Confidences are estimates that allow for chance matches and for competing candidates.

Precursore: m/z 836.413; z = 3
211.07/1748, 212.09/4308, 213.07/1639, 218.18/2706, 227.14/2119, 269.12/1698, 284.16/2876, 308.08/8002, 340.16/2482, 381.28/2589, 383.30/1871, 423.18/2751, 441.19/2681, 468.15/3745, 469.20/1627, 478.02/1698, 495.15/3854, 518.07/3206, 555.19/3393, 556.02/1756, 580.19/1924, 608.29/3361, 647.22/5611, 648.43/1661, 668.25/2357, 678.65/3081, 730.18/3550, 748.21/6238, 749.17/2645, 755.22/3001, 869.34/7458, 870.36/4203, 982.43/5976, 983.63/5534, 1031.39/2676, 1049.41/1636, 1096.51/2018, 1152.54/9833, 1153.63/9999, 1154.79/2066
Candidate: M(+15.99)C(+57.02)PIETPEGPNIGLINSLSSYAK
Certainty: 99%
Runners-up: none close
Bonds covered: 15 of 22
From protein: DNA-directed RNA polymerase subunit beta (rpoB, P37870)
Stretches of unproven order: M1-C2, P3-I4, E8-G9, P10-I12, G13-L14, A22-K23
Identified fragments:
- 218.18: y2
- 381.28: y3
- 468.15: y4
- 555.19: y5
- 668.25: y6
- 755.22: y7
- 869.34: y8
- 982.43: y9
- 1152.54: y11
- 308.08: b2
- 518.07: b4
- 647.22: b5
- 748.21: b6
- 423.18: b7++
- 1031.39: b9
- 678.65: b12++
- 730.18: b6-H2O
- 469.20: y4 isotope
- 749.17: b6 isotope
- 870.36: y8 isotope

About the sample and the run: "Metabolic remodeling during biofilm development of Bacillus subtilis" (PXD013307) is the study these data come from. Organism: Bacillus subtilis subsp. subtilis NCIB 3610 = ATCC 6051 = DSM 10. Recorded for this sample: strain: NCIB 3610; material: pellicle biofilm cells; time: 32 h. Peptides were generated by digestion with trypsin. Ions fragmented via HCD. Fragments were measured at unit resolution, so match them within 0.5 m/z.